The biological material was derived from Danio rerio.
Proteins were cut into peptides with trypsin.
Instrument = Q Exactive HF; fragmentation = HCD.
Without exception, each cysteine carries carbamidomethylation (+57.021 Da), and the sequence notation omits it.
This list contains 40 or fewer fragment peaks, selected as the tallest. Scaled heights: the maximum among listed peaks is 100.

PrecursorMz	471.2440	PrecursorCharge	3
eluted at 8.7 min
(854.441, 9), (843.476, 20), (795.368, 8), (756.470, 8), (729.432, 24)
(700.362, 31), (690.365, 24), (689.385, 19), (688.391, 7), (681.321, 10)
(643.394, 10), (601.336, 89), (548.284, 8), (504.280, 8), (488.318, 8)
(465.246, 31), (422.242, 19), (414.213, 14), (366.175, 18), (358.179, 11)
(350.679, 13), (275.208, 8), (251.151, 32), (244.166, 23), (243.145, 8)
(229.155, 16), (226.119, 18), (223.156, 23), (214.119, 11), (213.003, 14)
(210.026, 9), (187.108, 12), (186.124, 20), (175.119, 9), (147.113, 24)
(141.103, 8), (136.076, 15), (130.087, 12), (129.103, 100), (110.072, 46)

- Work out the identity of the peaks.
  {"110.072": "imm(H)", "129.103": "y1-H2O", "130.087": "y1-NH3", "147.113": "y1", "223.156": "a2", "251.151": "b2", "275.208": "y2", "366.175": "b3", "465.246": "b4", "488.318": "y4", "548.284": "b5-H2O", "681.321": "b6", "795.368": "b7"}

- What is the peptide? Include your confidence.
  HLDVTDNENVKK
Est. probability: 99%

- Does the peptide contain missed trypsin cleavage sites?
  The sequence shows 1: after K11.

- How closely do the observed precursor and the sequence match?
  By calculation the m/z is 471.2440, which means an error of -0.1 ppm.